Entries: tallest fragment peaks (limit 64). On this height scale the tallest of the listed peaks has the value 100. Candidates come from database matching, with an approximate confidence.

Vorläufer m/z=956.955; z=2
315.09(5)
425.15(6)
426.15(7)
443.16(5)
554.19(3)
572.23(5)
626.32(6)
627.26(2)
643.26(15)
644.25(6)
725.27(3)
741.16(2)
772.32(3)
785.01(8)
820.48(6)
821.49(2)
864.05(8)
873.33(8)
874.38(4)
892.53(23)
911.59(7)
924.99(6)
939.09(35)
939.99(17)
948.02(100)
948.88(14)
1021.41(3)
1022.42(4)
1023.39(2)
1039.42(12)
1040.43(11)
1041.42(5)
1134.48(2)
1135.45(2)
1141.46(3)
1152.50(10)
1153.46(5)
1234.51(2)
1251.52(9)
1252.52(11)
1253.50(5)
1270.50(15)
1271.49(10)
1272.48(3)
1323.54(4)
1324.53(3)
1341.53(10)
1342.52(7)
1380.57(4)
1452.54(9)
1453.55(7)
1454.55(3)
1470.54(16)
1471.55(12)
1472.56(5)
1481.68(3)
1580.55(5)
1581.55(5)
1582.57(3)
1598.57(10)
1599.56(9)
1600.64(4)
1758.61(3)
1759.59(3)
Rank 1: EGSASTEVLR[Label:13C(6)15N(4)]TEAEQC[Carbamidomethyl]K[Label:13C(6)15N(2)]
P(correct): 99%
Modifications: a heavy SILAC label on R10, carbamidomethylation on C16 and a heavy SILAC label on K17
Calculated mass: 1911.8963 Da
Backbone bonds with an ion: 16 of 16
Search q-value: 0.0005
Protein match: U5 small nuclear ribonucleoprotein 200 kDa helicase (SNRNP200, O75643)
Neutral mass: 1911.895 Da
Residues the ladder does not order: none
Fragment assignments:
315.09  y2+
425.15  y3-H2O+
426.15  y3-NH3+
443.16  y3+
554.19  y4-H2O+
572.23  y4+
643.26  y5+
772.32  y6+
785.01  y13++
820.48  y14++
864.05  y15++
873.33  y7+
892.53  y16++
948.02  precursor-H2O++
1021.41  y8-H2O+
1039.42  y8+
1134.48  y9-H2O+
1141.46  b11+
1152.50  y9+
1153.46  y9+ 13C
1234.51  y10-NH3+
1251.52  y10+
1252.52  b12-H2O+
1270.50  b12+
1271.49  b12+ 13C
1323.54  b13-H2O+
1341.53  b13+
1342.52  b13+ 13C
1380.57  y11+
1452.54  b14-H2O+
1470.54  b14+
1471.55  b14+ 13C
1481.68  y12+
1580.55  b15-H2O+
1598.57  b15+
1599.56  b15+ 13C
1758.61  b16+
1759.59  b16+ 13C

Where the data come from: The sample derives from Homo sapiens. The sample: strain: 293T; material: cell lysate; extract: streptavidin affinity purification. Enzyme: trypsin. Spectra were acquired on LTQ Orbitrap Velos. MS2 resolution: low (0.5 m/z tolerance).